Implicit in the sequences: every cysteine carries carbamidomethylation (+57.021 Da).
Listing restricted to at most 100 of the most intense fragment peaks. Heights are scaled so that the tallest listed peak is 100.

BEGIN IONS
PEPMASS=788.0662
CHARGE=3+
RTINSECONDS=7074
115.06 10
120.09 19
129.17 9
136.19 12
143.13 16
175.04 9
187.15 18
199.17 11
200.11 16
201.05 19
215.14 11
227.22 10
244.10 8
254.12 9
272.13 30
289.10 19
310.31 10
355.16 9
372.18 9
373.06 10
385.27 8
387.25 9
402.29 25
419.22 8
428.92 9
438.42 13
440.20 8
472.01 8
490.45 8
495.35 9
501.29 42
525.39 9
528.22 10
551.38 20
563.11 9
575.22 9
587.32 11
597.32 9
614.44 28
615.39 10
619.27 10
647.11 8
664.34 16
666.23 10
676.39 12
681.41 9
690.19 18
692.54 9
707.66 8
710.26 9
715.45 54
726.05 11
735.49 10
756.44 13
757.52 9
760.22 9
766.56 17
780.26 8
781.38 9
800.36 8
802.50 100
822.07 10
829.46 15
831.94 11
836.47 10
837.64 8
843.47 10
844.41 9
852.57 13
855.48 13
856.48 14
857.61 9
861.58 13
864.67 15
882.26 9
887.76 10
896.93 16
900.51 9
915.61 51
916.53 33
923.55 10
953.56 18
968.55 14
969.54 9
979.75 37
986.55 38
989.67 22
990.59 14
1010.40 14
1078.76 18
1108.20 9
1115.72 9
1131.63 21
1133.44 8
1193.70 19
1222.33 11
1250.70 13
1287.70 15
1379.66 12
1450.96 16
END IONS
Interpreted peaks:
115.06  a2
120.09  imm. F
129.17  y1-H2O
136.19  imm. Y
143.13  b2
244.10  a3 or y2-H2O
254.12  b3-H2O
272.13  b3
310.31  y5^2
385.27  b4
419.22  y7-H2O^2
619.27  y5
756.44  y6
855.48  y7
856.48  b9-H2O
857.61  b9-H2O iso1
887.76  y15^2
915.61  y16^2
968.55  y8
969.54  y8 iso1
989.67  y17^2
1131.63  y9
Candidates, best first:
  AAELFGLTAEEVYLVHDELDK	99%
Chemical formula: C107H164N24O36; Monoisotopic mass: 2361.1740 Da; Precursor mass error: +1.2 ppm; Explained intensity: 22%; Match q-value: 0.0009; From protein: Peptidyl-tRNA hydrolase (PTRH1, Q86Y79); Taxon: Homo sapiens; Precursor neutral mass: 2361.177 Da

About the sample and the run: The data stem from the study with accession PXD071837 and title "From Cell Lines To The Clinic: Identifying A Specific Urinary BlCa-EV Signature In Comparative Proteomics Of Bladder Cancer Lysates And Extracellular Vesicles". Sample organism: Homo sapiens. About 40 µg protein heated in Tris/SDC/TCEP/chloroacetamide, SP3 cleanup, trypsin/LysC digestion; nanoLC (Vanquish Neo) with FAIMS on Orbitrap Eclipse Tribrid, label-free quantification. The peptides come from proteins digested with trypsin. Tandem mass spectra were obtained on Orbitrap Eclipse by means of HCD fragmentation. Fragment tolerance: 0.5 m/z.